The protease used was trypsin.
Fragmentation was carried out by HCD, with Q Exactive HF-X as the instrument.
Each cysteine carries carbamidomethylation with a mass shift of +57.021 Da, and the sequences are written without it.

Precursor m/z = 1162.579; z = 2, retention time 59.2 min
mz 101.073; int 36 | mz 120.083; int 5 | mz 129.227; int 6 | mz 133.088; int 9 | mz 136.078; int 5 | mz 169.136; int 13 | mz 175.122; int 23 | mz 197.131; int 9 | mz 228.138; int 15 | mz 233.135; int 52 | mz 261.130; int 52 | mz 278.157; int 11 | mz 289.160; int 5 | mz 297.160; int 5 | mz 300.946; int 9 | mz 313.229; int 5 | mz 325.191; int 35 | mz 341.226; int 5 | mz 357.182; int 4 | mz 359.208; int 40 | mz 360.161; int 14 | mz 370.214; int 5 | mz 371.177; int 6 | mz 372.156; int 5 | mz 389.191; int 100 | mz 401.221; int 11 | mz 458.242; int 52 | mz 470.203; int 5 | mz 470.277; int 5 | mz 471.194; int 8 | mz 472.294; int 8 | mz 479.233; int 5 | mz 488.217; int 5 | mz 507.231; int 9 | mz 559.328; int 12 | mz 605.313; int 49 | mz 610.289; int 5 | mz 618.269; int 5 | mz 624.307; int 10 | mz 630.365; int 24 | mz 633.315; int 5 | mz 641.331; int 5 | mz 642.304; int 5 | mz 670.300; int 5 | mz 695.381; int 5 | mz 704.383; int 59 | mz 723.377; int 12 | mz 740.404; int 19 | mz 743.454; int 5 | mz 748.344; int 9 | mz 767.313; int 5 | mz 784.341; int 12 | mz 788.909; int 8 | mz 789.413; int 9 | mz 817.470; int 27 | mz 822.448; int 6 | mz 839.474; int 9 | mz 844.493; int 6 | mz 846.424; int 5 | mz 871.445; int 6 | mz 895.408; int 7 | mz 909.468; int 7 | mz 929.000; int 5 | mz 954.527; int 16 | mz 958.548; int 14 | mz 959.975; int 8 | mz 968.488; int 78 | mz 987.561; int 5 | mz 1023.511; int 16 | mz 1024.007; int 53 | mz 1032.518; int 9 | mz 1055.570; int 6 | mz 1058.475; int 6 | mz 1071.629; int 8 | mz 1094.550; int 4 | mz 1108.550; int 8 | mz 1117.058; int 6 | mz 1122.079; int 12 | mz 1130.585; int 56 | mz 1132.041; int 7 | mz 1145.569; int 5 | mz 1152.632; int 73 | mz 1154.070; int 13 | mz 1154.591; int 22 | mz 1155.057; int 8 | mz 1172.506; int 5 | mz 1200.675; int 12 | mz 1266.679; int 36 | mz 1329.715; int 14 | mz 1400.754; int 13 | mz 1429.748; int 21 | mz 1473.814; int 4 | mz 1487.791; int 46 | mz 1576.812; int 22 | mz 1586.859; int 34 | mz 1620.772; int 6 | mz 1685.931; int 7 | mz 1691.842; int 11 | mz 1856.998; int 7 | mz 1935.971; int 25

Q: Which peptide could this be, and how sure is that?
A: M[Oxidation]IQPFDFYNPTHIVFGPER - 99%

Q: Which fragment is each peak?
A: {"y1 +R": 175.122, "y3 +PE": 401.221, "y4 +G": 458.242, "y5 +F": 605.313, "y6 +V": 704.383, "y7 +I": 817.470, "y8 +H": 954.527, "y9 +T": 1055.570, "y10 +P": 1152.632, "y11 +N": 1266.679, "y12 +Y": 1429.748, "y13 +F": 1576.812, "y13++": 788.909, "y14 +D": 1691.842, "y14++": 846.424, "y16 +PF": 1935.971, "y16++": 968.488, "y17++ +Q": 1032.518, "b2 +M[Oxidation]I": 261.130, "b3 +Q": 389.191, "b5 +PF": 633.315, "b6 +D": 748.344, "b7 +F": 895.408, "b8 +Y": 1058.475, "b13": 1620.772, "y16-NH3++": 959.975, "y17-H2O++": 1023.511, "y17-NH3++": 1024.007, "b2-CH4SO": 197.131, "b3-CH4SO": 325.191, "b3-H2O": 371.177, "a2": 233.135, "p-CH4SO++": 1130.585, "p-NH3++": 1154.070, "internal-PFD": 360.161, "internal-QPFD": 488.217, "internal-PFDF": 507.231, "internal-PFDFY": 670.300, "internal-PFDFYN": 784.341, "imm(Q)": 101.073, "imm(F)": 120.083, "imm(Y)": 136.078, "y13++ isotope": 789.413}

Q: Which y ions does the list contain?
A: y1, y3, y4, y5, y6, y7, y8, y9, y10, y11, y12, y13, y14, y16 and y17.

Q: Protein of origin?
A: NADH-dependent alcohol dehydrogenase (CNY62_00410, A0A1D2LK50, Brochothrix thermosphacta), residues 1 to 19; it is shared, with other genes numbering 1.